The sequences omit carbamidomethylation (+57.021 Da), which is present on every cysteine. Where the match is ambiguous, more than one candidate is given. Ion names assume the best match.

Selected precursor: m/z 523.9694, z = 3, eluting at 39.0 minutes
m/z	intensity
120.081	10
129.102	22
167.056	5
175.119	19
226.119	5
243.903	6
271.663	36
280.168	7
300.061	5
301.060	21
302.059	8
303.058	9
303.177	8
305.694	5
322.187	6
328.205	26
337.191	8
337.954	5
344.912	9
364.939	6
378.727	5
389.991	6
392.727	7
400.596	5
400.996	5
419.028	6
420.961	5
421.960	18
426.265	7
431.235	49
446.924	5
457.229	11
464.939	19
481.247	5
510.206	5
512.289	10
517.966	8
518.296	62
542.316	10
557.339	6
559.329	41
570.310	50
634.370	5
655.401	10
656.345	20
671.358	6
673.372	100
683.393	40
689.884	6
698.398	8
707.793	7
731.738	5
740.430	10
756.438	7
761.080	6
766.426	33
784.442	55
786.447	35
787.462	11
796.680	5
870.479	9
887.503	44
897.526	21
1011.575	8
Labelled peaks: 175.119 is y1+ +R, 303.177 is y2+ +Q, 431.235 is y3+ +Q, 559.329 is y4+ +K, 280.168 is y4++, 673.372 is y5+ +N, 337.191 is y5++, 786.447 is y6+ +L, 887.503 is y7+ +T, 557.339 is y9++ +LI, 457.229 is b4+, 570.310 is b5+ +L, 683.393 is b6+ +I, 784.442 is b7+ +T, 392.727 is b7++, 897.526 is b8+ +L, 1011.575 is b9+ +N, 634.370 is b11++ +KQ, 698.398 is b12++ +Q, 656.345 is y5-NH3+, 870.479 is y7-NH3+, 766.426 is b7-H2O+, 689.884 is b12-NH3++, 542.316 is a5+, 655.401 is a6+, 517.966 is precursor-H2O+++, 518.296 is precursor-NH3+++
Candidates: {"GGRWLITLNKQQR": "confident, 99%"}
Mods: none
Formula: C69H116N24O18
Monoisotopic mass: 1568.8899 Da
Precursor mass error: -2.3 ppm
Cleavages seen: 9 of 12
Species: Homo sapiens
Precursor neutral mass: 1568.886 Da
Residues whose order the peaks leave open: G1-W4

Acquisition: Sampled organism(s): Homo sapiens. Proteins were subjected to digestion with trypsin. Tandem mass spectra were obtained by HCD.